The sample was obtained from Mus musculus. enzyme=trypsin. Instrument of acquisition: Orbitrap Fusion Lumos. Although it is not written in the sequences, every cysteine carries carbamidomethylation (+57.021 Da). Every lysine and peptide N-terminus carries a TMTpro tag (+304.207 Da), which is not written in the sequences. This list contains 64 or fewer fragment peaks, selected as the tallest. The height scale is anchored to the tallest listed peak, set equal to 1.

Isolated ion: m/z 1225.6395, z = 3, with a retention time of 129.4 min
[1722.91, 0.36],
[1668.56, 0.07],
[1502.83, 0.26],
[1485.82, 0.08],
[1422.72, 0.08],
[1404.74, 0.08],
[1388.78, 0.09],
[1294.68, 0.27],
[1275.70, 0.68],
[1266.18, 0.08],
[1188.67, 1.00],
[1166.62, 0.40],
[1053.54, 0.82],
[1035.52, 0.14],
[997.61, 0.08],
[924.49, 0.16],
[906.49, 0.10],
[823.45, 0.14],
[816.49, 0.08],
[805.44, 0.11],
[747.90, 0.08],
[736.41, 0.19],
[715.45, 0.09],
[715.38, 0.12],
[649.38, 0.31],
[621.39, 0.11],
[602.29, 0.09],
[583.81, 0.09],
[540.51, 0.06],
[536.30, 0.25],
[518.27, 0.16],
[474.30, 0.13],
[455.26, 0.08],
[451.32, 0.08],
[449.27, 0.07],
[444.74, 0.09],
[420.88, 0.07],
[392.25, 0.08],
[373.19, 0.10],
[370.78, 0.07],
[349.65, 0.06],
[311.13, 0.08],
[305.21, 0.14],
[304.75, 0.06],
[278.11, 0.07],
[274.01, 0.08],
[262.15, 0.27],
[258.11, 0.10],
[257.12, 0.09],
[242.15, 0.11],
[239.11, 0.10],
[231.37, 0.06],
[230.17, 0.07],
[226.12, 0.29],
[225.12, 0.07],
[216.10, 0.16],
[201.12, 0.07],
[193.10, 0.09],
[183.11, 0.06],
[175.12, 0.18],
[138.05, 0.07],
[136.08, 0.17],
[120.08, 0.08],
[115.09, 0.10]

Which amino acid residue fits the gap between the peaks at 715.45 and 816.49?
That is a gap of 101.04, so it matches threonine (T) (residue mass 101.05).

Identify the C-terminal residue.
It is arginine (R).

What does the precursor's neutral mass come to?
Neutral mass: 3673.897 Da; formula: (m/z − 1.00728) × 3.

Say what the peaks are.
120.08 is F immonium, 136.08 is Y immonium, 175.12 is y_1, 183.11 is internal-SI-H2O, 201.12 is internal-SI, 216.10 is internal-SQ, 226.12 is internal-PQ, 242.15 is internal-LQ, 257.12 is internal-QQ, 262.15 is y_2, 278.11 is internal-YN, 305.21 is whole tag, 373.19 is internal-PQF, 392.25 is b_1, 449.27 is b_2, 474.30 is y_4, 536.30 is b_3, 602.29 is internal-PQFTQ, 621.39 is a_4, 649.38 is b_4, 715.38 is internal-PQFTQL, 715.45 is y_6, 736.41 is b_5, 805.44 is b_6-H2O, 816.49 is y_7, 823.45 is b_6, 906.49 is b_7-H2O, 924.49 is b_7, 1035.52 is b_8-H2O, 1053.54 is b_8, 1166.62 is b_9, 1188.67 is y_10, 1275.70 is y_11, 1294.68 is b_10, 1388.78 is y_12, 1502.83 is y_13, 1722.91 is y_15

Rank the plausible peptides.
SGSISSTELQQALSQMGYNLSPQFTQLLVSR (99%)

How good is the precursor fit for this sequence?
By calculation the m/z is 1225.6388, which means an error of +0.6 ppm.